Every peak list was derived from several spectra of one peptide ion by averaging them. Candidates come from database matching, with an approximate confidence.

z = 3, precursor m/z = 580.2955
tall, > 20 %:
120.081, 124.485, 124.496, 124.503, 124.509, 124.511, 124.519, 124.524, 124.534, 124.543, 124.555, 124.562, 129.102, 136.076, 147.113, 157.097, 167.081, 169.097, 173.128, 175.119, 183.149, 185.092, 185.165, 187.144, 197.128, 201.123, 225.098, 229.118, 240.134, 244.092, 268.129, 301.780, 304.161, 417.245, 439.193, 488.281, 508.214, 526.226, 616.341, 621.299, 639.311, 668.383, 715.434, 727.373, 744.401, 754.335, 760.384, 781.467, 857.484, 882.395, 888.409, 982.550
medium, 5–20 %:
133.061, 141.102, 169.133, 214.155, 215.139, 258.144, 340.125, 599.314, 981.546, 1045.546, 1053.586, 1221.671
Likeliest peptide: HSDVSLDQLQQALER
Chance of being right: 99%
Modified residues: none
Molecular formula: C72H119N23O27
Calculated mass: 1737.8646 Da
What each peak is: [(744.401, "y6"), (175.119, "y1"), (616.341, "y5"), (488.281, "y4"), (882.395, "b8"), (526.226, "b5"), (508.214, "b5-H2O"), (754.335, "b7"), (639.311, "b6"), (439.193, "b4"), (727.373, "y6-NH3"), (857.484, "y7"), (417.245, "y3"), (621.299, "b6-H2O"), (304.161, "y2"), (225.098, "b2"), (340.125, "b3"), (599.314, "y5-NH3")]

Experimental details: Organism of origin: Escherichia coli. Peptide fragmentation: HCD.